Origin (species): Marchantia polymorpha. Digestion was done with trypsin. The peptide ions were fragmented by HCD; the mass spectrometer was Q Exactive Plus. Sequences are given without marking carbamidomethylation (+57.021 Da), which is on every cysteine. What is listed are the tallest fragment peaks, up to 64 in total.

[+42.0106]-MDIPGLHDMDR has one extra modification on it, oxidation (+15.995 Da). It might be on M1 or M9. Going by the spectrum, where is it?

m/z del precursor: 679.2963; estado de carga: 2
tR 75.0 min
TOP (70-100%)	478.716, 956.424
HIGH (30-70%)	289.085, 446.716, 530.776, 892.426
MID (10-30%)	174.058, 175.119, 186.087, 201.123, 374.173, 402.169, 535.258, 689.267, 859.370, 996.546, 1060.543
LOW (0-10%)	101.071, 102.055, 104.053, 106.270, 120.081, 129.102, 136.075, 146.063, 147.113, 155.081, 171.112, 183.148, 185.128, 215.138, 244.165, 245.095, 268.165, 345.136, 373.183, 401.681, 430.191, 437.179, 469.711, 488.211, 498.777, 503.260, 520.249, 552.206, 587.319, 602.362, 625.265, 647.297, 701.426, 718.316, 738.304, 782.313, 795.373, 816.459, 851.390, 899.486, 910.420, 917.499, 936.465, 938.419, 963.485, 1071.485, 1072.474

The peptide is [+42.0106]-MDIPGLHDM[+15.9949]DR, with the modification on M9. M9 accounts for b2 at 289.085, y8²⁺ at 478.716 and y8 at 956.424, which M1 cannot do.

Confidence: high, 99%
Assignments: 478.716 [y8²⁺] | 956.424 [y8] | 892.426 [y8-CH4SO] | 289.085 [b2] | 446.716 [y8-CH4SO²⁺] | 174.058 [b1] | 374.173 [a3] | 689.267 [y5] | 175.119 [y1] | 402.169 [b3] | 535.258 [y9²⁺] | 859.370 [y7] | 795.373 [y7-CH4SO] | 437.179 [y3] | 552.206 [y4] | 146.063 [a1] | 625.265 [y5-CH4SO] | 430.191 [y7²⁺] | 155.081 [PG internal] | 104.053 [immonium M] | 373.183 [y3-CH4SO] | 268.165 [IPG internal] | 647.297 [parent-CH4SO²⁺] | 469.711 [y8-H2O²⁺] | 503.260 [y9-CH4SO²⁺] | 345.136 [y5²⁺] | 401.681 [y6²⁺] | 520.249 [PGLHD internal] | 938.419 [y8-H2O] | 171.112 [GL internal] | 488.211 [y4-CH4SO]